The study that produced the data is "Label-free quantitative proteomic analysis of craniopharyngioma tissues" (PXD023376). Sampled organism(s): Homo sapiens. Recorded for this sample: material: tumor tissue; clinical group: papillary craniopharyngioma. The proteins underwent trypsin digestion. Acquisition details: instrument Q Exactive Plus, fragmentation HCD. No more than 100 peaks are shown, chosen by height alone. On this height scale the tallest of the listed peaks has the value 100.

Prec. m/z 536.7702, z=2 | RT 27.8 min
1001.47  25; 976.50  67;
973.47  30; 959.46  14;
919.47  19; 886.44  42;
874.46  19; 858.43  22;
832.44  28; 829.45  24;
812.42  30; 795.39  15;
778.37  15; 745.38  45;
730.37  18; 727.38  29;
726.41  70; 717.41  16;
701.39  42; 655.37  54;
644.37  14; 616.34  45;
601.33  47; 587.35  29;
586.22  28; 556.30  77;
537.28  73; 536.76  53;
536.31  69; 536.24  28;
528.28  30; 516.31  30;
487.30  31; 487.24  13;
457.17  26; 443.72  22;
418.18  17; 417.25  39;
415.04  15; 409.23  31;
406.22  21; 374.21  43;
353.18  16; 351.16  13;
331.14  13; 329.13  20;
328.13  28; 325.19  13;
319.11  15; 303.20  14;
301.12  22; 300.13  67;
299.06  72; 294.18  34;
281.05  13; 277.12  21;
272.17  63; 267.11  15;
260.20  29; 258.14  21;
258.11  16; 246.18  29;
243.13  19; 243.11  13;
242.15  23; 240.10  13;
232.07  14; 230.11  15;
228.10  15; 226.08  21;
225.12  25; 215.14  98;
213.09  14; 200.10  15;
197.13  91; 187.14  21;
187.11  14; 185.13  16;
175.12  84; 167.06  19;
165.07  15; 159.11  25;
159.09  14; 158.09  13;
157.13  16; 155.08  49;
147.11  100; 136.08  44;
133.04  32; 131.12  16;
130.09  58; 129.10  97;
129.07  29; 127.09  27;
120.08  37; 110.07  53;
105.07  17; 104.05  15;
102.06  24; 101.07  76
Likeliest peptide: VSC[Carbamidomethyl]AVFHPR
Reliability: 99%
Mods: carbamidomethylation on C3; Formula: C47H73N15O12S; Calculated monoisotopic mass: 1071.5284 Da; Precursor error: -2.4 ppm; Intensity explained: 22%; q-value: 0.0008; Precursor neutral mass: 1071.526 Da; Termini: one end was not made by the enzyme; Order taken from the database: none
Peak assignments: H immonium (110.07); F immonium (120.08); C(cam) immonium (133.04); y1-NH3 (158.09); a2 (159.11); y1 (175.12); b2 (187.11); y2 (272.17); int. SC[Carbamidomethyl]A (319.11); b3-H2O (329.13); int. C[Carbamidomethyl]AV (331.14); y3 (409.23); b4 (418.18); y7²⁺ (443.72); y8²⁺ (487.24); y4 (556.30); y5 (655.37); y6 (726.41); y7 (886.44); y8 (973.47)